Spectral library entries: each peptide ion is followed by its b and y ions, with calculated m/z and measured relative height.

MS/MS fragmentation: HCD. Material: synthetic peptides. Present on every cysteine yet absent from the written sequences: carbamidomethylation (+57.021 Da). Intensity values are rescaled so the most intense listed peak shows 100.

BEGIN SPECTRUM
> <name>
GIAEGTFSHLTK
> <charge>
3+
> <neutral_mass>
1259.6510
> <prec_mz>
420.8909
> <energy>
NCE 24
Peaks
* 890.473;21 (y8)
* 833.452;3 (y7)
* 732.404;11 (y6)
* 585.336;8 (y5)
* 545.780;100 (y10 2+)
* 510.261;17 (y9 2+)
* 498.303;3 (y4)
* 445.740;35 (y8 2+)
* 417.229;3 (y7 2+)
* 366.706;3 (y6 2+)
* 361.245;3 (y3)
* 248.160;7 (y2)
* 242.150;5 (b3)
* 171.113;22 (b2)
* 147.113;4 (y1)
END SPECTRUM

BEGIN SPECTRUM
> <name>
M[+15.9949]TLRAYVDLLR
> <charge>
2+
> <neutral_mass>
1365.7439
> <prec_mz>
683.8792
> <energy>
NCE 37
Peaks
* 1079.555;6 (b9)
* 966.471;22 (b8)
* 849.483;42 (y7)
* 778.446;23 (y6)
* 615.382;12 (y5)
* 610.362;17 (y10 2+)
* 559.838;18 (y9 2+)
* 518.276;1 (b4)
* 516.314;10 (y4)
* 503.296;2 (y8 2+)
* 483.739;1 (b8 2+)
* 401.287;100 (y3)
* 288.203;7 (y2)
* 249.090;5 (b2)
* 175.119;79 (y1)
END SPECTRUM

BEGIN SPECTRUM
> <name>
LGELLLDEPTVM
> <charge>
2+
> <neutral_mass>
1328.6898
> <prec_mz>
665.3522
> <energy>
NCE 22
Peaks
* 1180.646;38 (b11)
* 1081.578;60 (b10)
* 883.477;26 (b8)
* 804.381;20 (y7)
* 754.435;18 (b7)
* 691.297;9 (y6)
* 639.408;29 (b6)
* 576.270;15 (y5)
* 526.324;37 (b5)
* 447.227;45 (y4)
* 413.239;18 (b4)
* 300.155;12 (b3)
* 249.127;38 (y2)
* 171.113;4 (b2)
* 150.058;100 (y1)
END SPECTRUM

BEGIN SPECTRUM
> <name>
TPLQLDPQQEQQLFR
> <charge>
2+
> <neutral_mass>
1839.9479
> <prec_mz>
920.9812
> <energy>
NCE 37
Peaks
* 1642.855;2 (y13)
* 1529.771;3 (y12)
* 1401.712;7 (y11)
* 1288.628;12 (y10)
* 1173.601;100 (y9)
* 1076.548;3 (y8)
* 948.490;8 (y7)
* 820.431;6 (y6)
* 691.389;11 (y5)
* 668.361;5 (b6)
* 587.304;2 (y9 2+)
* 563.330;5 (y4)
* 553.334;2 (b5)
* 440.250;20 (b4)
* 435.271;5 (y3)
* 322.187;7 (y2)
* 312.192;17 (b3)
* 199.108;22 (b2)
* 175.119;10 (y1)
END SPECTRUM

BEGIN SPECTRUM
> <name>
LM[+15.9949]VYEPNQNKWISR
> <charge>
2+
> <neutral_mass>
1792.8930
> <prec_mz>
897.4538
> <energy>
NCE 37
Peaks
* 1533.781;11 (y12)
* 1434.712;19 (y11)
* 1271.649;22 (y10)
* 1142.607;100 (y9)
* 1045.554;8 (y8)
* 931.511;7 (y7)
* 803.452;6 (y6)
* 689.409;8 (y5)
* 571.807;15 (y9 2+)
* 561.314;19 (y4)
* 523.281;3 (y8 2+)
* 375.235;9 (y3)
* 360.195;28 (b3)
* 262.151;11 (y2)
* 261.127;75 (b2)
* 175.119;11 (y1)
END SPECTRUM

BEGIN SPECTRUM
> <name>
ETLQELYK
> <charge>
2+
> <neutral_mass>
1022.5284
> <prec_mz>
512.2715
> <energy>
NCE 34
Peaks
* 894.493;9 (y7)
* 793.445;54 (y6)
* 680.361;75 (y5)
* 552.303;82 (y4)
* 472.240;3 (b4)
* 423.260;45 (y3)
* 397.226;10 (y6 2+)
* 340.684;3 (y5 2+)
* 310.176;100 (y2)
* 231.098;16 (b2)
* 147.113;68 (y1)
END SPECTRUM

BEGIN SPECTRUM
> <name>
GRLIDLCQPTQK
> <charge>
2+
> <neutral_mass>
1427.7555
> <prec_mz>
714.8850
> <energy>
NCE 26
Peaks
* 1282.657;24 (b11)
* 1215.640;9 (y10)
* 1154.599;27 (b10)
* 989.472;10 (y8)
* 956.498;100 (b8)
* 874.445;40 (y7)
* 828.440;18 (b7)
* 761.361;10 (y6)
* 686.374;3 (y11 2+)
* 668.409;15 (b6)
* 641.832;10 (b11 2+)
* 601.330;4 (y5)
* 577.803;4 (b10 2+)
* 555.325;54 (b5)
* 478.753;7 (b8 2+)
* 473.272;55 (y4)
* 440.298;9 (b4)
* 414.723;4 (b7 2+)
* 275.171;16 (y2)
* 214.130;6 (b2)
* 147.113;14 (y1)
END SPECTRUM

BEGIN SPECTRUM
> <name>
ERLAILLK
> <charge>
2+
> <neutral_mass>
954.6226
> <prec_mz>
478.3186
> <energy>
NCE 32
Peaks
* 809.524;39 (b7)
* 696.440;100 (b6)
* 670.486;2 (y6)
* 583.356;61 (b5)
* 557.402;1 (y5)
* 486.365;1 (y4)
* 470.272;13 (b4)
* 413.797;7 (y7 2+)
* 373.281;4 (y3)
* 348.724;2 (b6 2+)
* 292.182;1 (b5 2+)
* 286.151;2 (b2)
* 260.197;23 (y2)
* 147.113;43 (y1)
END SPECTRUM

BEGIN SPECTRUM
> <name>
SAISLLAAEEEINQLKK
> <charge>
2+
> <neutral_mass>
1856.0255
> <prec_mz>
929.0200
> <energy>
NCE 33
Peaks
* 1585.880;13 (y14)
* 1498.848;5 (y13)
* 1385.763;51 (y12)
* 1272.679;100 (y11)
* 1201.642;83 (y10)
* 1130.605;44 (y9)
* 1001.563;24 (y8)
* 872.520;20 (y7)
* 793.443;11 (y14 2+)
* 743.477;12 (y6)
* 693.385;4 (y12 2+)
* 656.398;6 (b7)
* 630.393;24 (y5)
* 585.361;14 (b6)
* 516.350;5 (y4)
* 472.277;29 (b5)
* 388.292;4 (y3)
* 359.193;40 (b4)
* 275.208;16 (y2)
* 272.160;19 (b3)
* 159.076;5 (b2)
* 147.113;13 (y1)
END SPECTRUM

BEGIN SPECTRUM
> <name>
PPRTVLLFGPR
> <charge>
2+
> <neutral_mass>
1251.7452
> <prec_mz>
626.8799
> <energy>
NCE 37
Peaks
* 1155.700;3 (y10)
* 1078.641;8 (b10)
* 1058.647;7 (y9)
* 981.588;38 (b9)
* 924.567;26 (b8)
* 902.546;89 (y8)
* 801.498;31 (y7)
* 777.498;44 (b7)
* 702.430;30 (y6)
* 664.414;33 (b6)
* 589.346;21 (y5)
* 578.353;100 (y10 2+)
* 551.330;10 (b5)
* 529.827;56 (y9 2+)
* 476.262;21 (y4)
* 452.262;3 (b4)
* 389.253;7 (b7 2+)
* 351.214;15 (b3)
* 332.711;8 (b6 2+)
* 329.193;16 (y3)
* 276.169;3 (b5 2+)
* 272.172;13 (y2)
* 195.113;11 (b2)
* 175.119;54 (y1)
END SPECTRUM